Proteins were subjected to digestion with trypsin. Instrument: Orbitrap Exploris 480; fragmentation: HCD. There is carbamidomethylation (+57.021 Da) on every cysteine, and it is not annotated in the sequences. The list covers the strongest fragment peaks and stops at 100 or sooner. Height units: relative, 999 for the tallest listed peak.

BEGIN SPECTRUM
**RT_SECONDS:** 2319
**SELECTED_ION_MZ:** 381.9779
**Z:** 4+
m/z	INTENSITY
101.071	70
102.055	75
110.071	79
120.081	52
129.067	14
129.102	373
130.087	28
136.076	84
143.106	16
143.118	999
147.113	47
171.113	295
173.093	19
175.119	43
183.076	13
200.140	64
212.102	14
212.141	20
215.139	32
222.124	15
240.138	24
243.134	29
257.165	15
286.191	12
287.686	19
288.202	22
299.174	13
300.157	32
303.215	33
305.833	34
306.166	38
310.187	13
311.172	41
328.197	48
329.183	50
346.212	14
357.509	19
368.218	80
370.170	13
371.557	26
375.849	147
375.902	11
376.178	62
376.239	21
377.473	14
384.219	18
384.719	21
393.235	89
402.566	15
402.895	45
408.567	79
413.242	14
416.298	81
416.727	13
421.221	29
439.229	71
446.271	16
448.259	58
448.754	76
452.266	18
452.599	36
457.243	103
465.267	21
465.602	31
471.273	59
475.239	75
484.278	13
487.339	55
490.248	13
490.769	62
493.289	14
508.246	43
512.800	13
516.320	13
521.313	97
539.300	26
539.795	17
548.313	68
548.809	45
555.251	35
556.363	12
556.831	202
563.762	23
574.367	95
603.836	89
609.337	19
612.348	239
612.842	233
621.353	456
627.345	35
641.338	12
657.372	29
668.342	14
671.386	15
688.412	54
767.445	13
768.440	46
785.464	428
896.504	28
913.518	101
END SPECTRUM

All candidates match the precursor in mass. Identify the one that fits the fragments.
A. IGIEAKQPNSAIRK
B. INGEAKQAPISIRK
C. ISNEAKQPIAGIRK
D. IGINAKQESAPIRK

Result: A, IGIEAKQPNSAIRK. For the b and y ions, the match counts are 19 for A, 4 for B, 4 for C and 7 for D.

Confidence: confident
Peaks accounted for:
101.071 → immonium Q
102.055 → immonium E
129.102 → y1-18
130.087 → y1-17
143.118 → a2
147.113 → y1
171.113 → b2
200.140 → y3-17^2
212.102 → int PN
215.139 → int IE-28
243.134 → int IE
286.191 → y2-17
287.686 → y5^2
300.157 → int GIE
303.215 → y2
311.172 → int EAK-18
328.197 → int AKQ
329.183 → int EAK
370.170 → int PNSA
371.557 → y10^3
377.473 → precursor-18^4
384.719 → y7-17^2
393.235 → y7^2
413.242 → b4
416.298 → y3
448.259 → y8-18^2
448.754 → y8-17^2
452.266 → y12^3
457.243 → int EAKQ
471.273 → y13^3
484.278 → b5
487.339 → y4
512.800 → y9-17^2
521.313 → y9^2
548.313 → y10-17^2
556.363 → y5-18
556.831 → y10^2
574.367 → y5
612.348 → y11-18^2
612.842 → y11-17^2
621.353 → y11^2
671.386 → y6-17
688.412 → y6
768.440 → y7-17
785.464 → y7
896.504 → y8-17
913.518 → y8